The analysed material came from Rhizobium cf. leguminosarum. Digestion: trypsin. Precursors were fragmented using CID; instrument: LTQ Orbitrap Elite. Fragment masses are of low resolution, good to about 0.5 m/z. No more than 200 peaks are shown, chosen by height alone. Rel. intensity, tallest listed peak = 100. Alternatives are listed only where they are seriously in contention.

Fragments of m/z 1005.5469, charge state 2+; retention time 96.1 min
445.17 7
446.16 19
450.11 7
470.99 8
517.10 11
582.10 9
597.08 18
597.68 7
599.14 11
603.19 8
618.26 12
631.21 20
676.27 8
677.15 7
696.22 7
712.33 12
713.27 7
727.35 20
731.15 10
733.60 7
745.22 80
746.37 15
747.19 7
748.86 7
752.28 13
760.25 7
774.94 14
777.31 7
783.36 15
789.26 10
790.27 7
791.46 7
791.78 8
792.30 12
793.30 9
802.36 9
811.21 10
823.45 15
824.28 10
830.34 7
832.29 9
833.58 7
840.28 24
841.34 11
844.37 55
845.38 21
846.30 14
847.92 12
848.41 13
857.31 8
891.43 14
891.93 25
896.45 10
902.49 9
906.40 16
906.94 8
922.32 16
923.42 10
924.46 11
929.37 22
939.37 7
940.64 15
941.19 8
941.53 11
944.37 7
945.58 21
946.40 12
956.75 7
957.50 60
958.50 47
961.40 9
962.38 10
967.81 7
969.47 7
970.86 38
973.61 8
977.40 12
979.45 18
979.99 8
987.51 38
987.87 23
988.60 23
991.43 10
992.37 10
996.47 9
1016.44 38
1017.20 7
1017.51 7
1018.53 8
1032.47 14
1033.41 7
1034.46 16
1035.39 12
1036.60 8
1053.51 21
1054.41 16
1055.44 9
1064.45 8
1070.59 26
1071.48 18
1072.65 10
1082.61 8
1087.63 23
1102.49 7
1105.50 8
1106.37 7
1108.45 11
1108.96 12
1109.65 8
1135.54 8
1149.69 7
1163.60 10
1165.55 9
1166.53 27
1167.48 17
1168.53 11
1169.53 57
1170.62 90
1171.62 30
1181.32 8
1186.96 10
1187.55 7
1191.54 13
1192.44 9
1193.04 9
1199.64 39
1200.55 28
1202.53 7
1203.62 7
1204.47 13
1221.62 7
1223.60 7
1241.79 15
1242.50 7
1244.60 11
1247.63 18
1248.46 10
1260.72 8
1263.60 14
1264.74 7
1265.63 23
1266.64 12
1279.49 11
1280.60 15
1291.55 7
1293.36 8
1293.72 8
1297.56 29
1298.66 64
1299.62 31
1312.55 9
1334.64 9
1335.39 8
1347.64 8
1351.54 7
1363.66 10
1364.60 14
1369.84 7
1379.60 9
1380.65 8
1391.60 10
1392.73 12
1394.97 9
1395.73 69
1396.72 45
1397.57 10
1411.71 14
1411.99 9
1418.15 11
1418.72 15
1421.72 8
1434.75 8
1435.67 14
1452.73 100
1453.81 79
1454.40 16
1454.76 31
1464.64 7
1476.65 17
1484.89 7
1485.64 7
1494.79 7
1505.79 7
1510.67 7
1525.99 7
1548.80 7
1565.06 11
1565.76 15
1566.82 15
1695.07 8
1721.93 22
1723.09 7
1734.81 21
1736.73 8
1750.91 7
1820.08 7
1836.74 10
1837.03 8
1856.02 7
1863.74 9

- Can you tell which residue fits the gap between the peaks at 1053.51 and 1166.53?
  A gap of 113.02 fits leucine or isoleucine (L/I), residue mass 113.08.

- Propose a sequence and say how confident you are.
  VESEIGPVEILVNNAGITR
Probability: 0.99
Runners-up: n/a

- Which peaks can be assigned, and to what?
  - y4, 446.16
- y5, 517.10
- y6, 631.21
- y7, 745.22
- y8, 844.37
- y9, 957.50
- y10, 1070.59
- y11, 1199.64
- y12, 1298.66
- y13, 1395.73
- y14, 1452.73
- y15, 1565.76
- y16^2, 847.92
- y17^2, 891.43
- b4, 445.17
- b7, 712.33
- b8, 811.21
- b10, 1053.51
- b11, 1166.53
- b12, 1265.63
- b13, 1379.60
- b17, 1734.81
- y14-H2O, 1434.75
- y15-NH3, 1548.80
- b12-H2O, 1247.63
- b14-NH3, 1476.65
- y7-H2O or y14^2, 727.35
- a8 or y15^2, 783.36
- prec-H2O^2, 996.47
- b7 isotope, 713.27
- y7 isotope, 746.37
- y8 isotope, 845.38
- y9 isotope, 958.50
- b10 isotope, 1054.41
- y10 isotope, 1071.48
- b11 isotope, 1167.48
- y11 isotope, 1200.55
- b12-H2O isotope, 1248.46
- b12 isotope, 1266.64
- y12 isotope, 1299.62
- b13 isotope, 1380.65
- y13 isotope, 1396.72
- y14 isotope, 1453.81
- y15 isotope, 1566.82

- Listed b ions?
  b4, b7, b8, b10, b11, b12, b13 and b17.